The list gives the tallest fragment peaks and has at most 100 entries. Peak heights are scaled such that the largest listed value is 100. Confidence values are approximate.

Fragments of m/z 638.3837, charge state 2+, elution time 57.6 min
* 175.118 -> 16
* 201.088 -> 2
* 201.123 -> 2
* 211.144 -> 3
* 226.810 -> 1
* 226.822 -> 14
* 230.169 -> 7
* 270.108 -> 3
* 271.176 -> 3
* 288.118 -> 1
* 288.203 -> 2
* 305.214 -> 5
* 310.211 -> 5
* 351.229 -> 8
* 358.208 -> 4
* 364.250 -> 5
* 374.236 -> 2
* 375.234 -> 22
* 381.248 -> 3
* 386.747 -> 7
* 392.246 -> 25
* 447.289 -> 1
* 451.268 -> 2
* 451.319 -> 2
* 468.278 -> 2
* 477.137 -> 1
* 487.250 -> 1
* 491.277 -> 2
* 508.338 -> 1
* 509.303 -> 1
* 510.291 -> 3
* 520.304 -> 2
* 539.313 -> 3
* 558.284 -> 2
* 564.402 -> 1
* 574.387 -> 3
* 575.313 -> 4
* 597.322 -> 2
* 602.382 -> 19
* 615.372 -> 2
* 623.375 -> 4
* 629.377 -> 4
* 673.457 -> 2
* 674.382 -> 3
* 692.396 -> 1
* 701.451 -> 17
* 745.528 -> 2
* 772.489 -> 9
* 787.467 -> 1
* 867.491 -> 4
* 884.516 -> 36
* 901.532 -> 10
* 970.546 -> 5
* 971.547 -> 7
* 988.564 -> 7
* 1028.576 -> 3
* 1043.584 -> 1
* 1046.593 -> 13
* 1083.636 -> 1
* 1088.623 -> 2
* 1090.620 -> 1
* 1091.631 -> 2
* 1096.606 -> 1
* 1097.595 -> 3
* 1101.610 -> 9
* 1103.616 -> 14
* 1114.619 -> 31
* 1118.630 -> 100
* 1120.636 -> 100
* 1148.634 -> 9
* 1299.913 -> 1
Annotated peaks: 175.12 -> y1, 270.11 -> internal AES-18, 271.18 -> y2-17, 288.12 -> internal AES, 288.20 -> y2, 305.21 -> intact tag, 310.21 -> internal PLV, 358.21 -> y3-17, 364.25 -> a1, 375.23 -> y3, 381.25 -> internal PLVA, 392.25 -> b1, 487.25 -> y4-17, 510.29 -> internal PLVAE, 558.28 -> y5-17, 574.39 -> a3, 575.31 -> y5, 597.32 -> internal PLVAES, 602.38 -> b3, 629.38 -> parent-18^2, 673.46 -> a4, 674.38 -> y6, 701.45 -> b4, 772.49 -> b5, 787.47 -> y7, 867.49 -> y8-17, 884.52 -> y8, 901.53 -> b6, 970.55 -> b7-18, 988.56 -> b7, 1083.64 -> b8-18
Match: [+304.2071]-SPLVAESIR (0.99)
Elemental formula: C50[13C]7H99N13[15N]2O17 | Theoretical neutral mass: 1274.7519 Da | Mass error: +0.7 ppm | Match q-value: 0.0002 | Measured neutral mass: 1274.753 Da | Order not shown by the fragments: none

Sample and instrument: Cleaved with trypsin. What were the spectra measured on? Orbitrap Fusion Lumos.